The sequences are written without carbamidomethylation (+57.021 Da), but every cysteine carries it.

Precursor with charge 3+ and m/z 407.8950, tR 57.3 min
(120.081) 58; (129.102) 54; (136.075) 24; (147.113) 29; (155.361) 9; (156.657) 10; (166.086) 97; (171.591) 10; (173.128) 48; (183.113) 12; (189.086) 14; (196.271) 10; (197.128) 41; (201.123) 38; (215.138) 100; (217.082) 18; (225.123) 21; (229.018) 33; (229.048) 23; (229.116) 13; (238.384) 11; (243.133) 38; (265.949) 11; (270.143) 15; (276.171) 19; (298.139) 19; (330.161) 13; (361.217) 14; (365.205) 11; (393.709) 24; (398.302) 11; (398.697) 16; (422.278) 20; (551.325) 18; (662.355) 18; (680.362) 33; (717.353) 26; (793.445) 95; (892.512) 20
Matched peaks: 147.113 = y(1), 422.278 = y(3), 551.325 = y(4), 680.362 = y(5), 793.445 = y(6), 892.512 = y(7), 229.116 = b(2), 330.161 = b(3), 129.102 = y(1)-H2O, 662.355 = y(5)-H2O, 201.123 = a(2), 120.081 = imm F
Top candidate: LDTVLEEFKK
Estimated confidence: 0.99
Could also be: nothing close
Error: -1.7 ppm
Share of listed intensity explained: 37%
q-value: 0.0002
From protein: Metal transporter CNNM1 (CNNM1, Q9NRU3)
Position in protein: 515-524
Observed mass: 1220.663 Da
Order taken from the database: L1-D2, F8-K9

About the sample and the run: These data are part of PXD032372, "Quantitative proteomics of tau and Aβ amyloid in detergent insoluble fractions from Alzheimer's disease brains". Sample organism: Homo sapiens. The sample: material: frontal cortex; clinical group: Alzheimer's disease. The digest was prepared with trypsin. Fragment spectra were generated by HCD and measured on Orbitrap Eclipse.